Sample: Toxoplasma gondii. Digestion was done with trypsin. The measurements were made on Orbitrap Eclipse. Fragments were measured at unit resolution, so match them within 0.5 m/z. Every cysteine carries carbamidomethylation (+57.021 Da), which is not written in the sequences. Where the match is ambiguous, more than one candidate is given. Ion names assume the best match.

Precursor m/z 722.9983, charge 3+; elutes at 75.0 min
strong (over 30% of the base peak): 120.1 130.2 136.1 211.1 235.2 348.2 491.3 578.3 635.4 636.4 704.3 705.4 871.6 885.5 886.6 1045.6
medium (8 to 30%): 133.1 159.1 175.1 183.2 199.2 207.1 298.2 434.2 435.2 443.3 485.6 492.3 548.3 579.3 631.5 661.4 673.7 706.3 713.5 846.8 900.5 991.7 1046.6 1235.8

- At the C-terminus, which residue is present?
  It is arginine (R).

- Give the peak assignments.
  136.1	Imm-Y
159.1	Imm-W
175.1	y1
207.1	a2
235.2	b2
348.2	b3
434.2	y4
443.3	b4-H2O or y9++
491.3	y5
548.3	b5
578.3	y6
635.4	y7
636.4	y7 isotope
704.3	y8-H2O
705.4	y8-H2O isotope
885.5	y9
886.6	y9 isotope
1045.6	y10
1046.6	y10 isotope

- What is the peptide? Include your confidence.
  YAILSTWTDACYSGSGTASR (high, 99%)

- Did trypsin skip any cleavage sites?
  No missed sites.